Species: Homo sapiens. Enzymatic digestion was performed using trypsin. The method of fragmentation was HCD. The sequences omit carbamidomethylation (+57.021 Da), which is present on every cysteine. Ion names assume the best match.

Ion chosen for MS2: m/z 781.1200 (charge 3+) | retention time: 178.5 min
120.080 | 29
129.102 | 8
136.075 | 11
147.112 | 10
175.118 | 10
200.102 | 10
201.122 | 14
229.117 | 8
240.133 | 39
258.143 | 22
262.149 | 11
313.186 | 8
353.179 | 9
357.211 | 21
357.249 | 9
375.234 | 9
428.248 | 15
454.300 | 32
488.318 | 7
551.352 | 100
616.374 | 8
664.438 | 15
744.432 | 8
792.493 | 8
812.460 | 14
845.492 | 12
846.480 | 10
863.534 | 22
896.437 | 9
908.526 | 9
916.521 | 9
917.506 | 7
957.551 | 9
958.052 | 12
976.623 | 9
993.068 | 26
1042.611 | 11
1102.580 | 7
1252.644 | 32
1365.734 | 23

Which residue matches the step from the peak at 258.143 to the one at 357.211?
The distance between the peaks is 99.068, which fits the residue mass of valine (V), 99.068.

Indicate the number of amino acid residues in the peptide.
Number of residues: 21.

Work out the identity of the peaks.
147.112 is y1, 357.249 is y3, 454.300 is y4, 551.352 is y5, 664.438 is y6, 792.493 is y7, 863.534 is y8, 976.623 is y9, 957.551 is y17++, 1042.611 is y19++, 258.143 is b2, 357.211 is b3, 428.248 is b4, 812.460 is b7, 1252.644 is b11, 1365.734 is b12, 129.102 is y1-H2O, 240.133 is b2-H2O, 200.102 is int AQ, 201.122 is int VE-CO, 229.117 is int VE, 313.186 is int IAQ, 958.052 is y17++ isotope

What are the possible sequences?
- (carb)-TLVAVERPLDDIIAQLPPPIK (confidence 99%)

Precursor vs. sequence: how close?
Against the calculated m/z of 781.1212, the error is -1.5 ppm.